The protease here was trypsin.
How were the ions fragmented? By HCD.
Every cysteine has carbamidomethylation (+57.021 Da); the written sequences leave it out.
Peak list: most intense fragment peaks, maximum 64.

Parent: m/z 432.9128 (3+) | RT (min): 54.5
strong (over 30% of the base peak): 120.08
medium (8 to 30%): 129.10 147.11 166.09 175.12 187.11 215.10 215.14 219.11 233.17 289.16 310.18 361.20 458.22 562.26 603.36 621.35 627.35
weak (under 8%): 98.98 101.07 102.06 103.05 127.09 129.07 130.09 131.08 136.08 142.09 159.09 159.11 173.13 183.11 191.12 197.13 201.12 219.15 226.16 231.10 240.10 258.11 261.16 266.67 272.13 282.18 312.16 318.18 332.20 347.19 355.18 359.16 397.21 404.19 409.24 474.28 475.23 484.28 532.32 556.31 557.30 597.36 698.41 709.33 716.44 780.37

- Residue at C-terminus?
  K, that is, lysine.

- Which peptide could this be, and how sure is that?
  * VTEQVLAFVYK, 99%

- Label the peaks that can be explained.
  147.11 [y1 +K]; 310.18 [y2 +Y]; 409.24 [y3 +V]; 556.31 [y4 +F]; 627.35 [y5 +A]; 201.12 [b2 +VT]; 458.22 [b4 +EQ]; 557.30 [b5 +V]; 129.10 [y1-18]; 130.09 [y1-17]; 183.11 [b2-18]; 312.16 [b3-18]; 173.13 [a2]; 318.18 [int AFV]; 332.20 [int LAF]; 359.16 [int TEQ]; 101.07 [Q immonium]; 102.06 [E immonium]; 120.08 [F immonium]; 136.08 [Y immonium]
Likely co-fragmented peptide: DVLSVAFSADNR, charge 3, m/z 431.89; its peaks: 175.12 [y1]; 215.10 [b2]; 289.16 [y2]; 404.19 [y3]; 475.23 [y4]; 562.26 [y5]; 709.33 [y6]; 780.37 [y7]